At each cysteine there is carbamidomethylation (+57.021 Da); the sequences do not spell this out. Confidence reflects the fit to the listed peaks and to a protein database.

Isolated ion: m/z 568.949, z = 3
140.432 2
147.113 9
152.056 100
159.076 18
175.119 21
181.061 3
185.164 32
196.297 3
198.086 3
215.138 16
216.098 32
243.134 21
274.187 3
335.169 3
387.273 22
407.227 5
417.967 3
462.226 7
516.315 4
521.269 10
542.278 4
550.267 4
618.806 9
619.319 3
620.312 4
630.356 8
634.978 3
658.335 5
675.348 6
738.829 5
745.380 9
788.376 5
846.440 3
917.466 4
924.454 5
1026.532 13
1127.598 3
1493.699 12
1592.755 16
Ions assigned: y1 +K = 147.113 | y3 +PY = 407.227 | y4 +N = 521.269 | y5 +H = 658.335 | y9 = 1026.532 | y10 +T = 1127.598 | y13^2 +FSQ = 745.380 | b2 +TG = 159.076 | b3 +G = 216.098 | y11-18^2 = 619.319 | b3-18 = 198.086
Top hit: TGGFSQTGPTLHNPYK (very high, 99%)
Mods: none; Elemental formula: C76H113N21O24; Calculated monoisotopic mass: 1703.8267 Da; Cleavages seen: 8 of 15; Order not shown by the fragments: T1-G2, F4-Q6, G8-L11, P14-Y15

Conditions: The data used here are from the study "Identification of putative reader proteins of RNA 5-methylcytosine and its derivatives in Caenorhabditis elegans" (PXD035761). The sample is from Caenorhabditis elegans. Sample details: material: whole worm lysate, RNA bait pulldown; time: gravid adult; medium: NGM plates with E. coli HB101. Enzyme: trypsin. Data were collected on Q Exactive. Charge deconvolution was applied to those fragments whose charge was readable.